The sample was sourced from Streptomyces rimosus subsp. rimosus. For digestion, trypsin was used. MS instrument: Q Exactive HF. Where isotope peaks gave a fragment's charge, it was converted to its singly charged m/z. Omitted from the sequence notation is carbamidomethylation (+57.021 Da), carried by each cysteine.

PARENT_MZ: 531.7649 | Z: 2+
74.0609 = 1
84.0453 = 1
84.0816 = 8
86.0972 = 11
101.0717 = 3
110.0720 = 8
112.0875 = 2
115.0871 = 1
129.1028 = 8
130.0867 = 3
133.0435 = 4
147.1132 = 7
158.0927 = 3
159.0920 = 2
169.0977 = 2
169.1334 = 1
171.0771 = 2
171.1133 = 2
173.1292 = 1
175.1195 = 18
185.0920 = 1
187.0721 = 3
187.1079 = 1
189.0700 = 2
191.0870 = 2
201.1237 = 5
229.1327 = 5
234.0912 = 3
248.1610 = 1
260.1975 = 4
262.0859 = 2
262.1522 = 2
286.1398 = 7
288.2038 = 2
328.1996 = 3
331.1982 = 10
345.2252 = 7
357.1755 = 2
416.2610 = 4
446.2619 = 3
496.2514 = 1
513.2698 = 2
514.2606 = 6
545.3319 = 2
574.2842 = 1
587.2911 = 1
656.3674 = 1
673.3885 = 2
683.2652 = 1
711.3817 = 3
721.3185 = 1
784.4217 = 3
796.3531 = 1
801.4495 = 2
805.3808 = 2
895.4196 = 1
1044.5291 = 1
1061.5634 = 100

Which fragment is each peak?
y_1 +K = 147.1132, y_2 +L = 260.1975, y_4 +GE = 446.2619, y_5 +V = 545.3319, y_6 +Q = 673.3885, y_7 +Q = 801.4495, b_2 +CT = 262.0859, y_1-H2O = 129.1028, y_1-NH3 = 130.0867, y_6-NH3 = 656.3674, y_7-NH3 = 784.4217, a_1 = 133.0435, a_2 = 234.0912, T immonium = 74.0609, E-H2O immonium = 84.0453, K-NH3 immonium = 84.0816, L/I immonium = 86.0972, Q immonium = 101.0717

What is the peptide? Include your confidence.
CTQQVGELK (prob. 99%)

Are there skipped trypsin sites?
None were missed.